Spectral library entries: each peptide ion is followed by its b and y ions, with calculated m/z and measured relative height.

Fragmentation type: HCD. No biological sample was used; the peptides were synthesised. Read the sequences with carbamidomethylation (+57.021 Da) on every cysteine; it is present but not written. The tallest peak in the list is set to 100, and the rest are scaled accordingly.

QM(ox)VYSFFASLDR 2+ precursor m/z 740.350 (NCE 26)
175.119 18 y1
276.101 42 b2
290.146 10 y2
375.170 21 b3
403.230 10 y3
428.222 2 y7 2+
490.262 36 y4
538.233 6 b4
553.269 4 y9 2+
561.299 43 y5
602.803 3 y10 2+
625.265 2 b5
676.321 3 y11 2+
708.367 71 y6
772.333 1 b6
855.436 50 y7
919.402 1 b7
942.468 100 y8
990.439 1 b8
1105.531 77 y9
1204.600 51 y10
1351.635 2 y11

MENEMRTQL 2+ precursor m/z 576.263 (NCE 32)
132.102 11 y1
261.090 33 b2
648.350 32 y5
777.392 24 y6
891.435 100 y7
1020.478 45 y8

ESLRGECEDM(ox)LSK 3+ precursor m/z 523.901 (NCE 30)
147.113 26 y1
217.082 6 b2
234.145 58 y2
272.148 2 b5 2+
305.149 6 y5 2+
347.229 25 y3
449.686 31 y7 2+
494.264 36 y4
609.291 100 y5
620.768 32 y10 2+
672.331 13 b6
677.310 43 y11 2+
720.827 50 y12 2+
738.334 81 y6
832.362 3 b7
898.365 41 y7
1084.429 2 y9

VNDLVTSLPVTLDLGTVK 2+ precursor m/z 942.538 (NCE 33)
147.113 9 y1
214.119 12 b2
246.181 12 y2
329.146 92 b3
404.250 10 y4
442.230 40 b4
517.334 21 y5
541.298 6 b5
632.361 15 y6
745.445 9 y7
846.493 10 y8
1042.614 100 y10
1155.698 14 y11
1242.730 16 y12
1343.778 41 y13
1442.846 16 y14

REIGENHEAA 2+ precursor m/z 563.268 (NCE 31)
161.092 3 y2
418.704 73 b7 2+
427.194 4 y4
456.257 3 b4
483.225 100 b8 2+
518.744 40 b9 2+
585.299 19 b5
699.342 84 b6
836.401 21 b7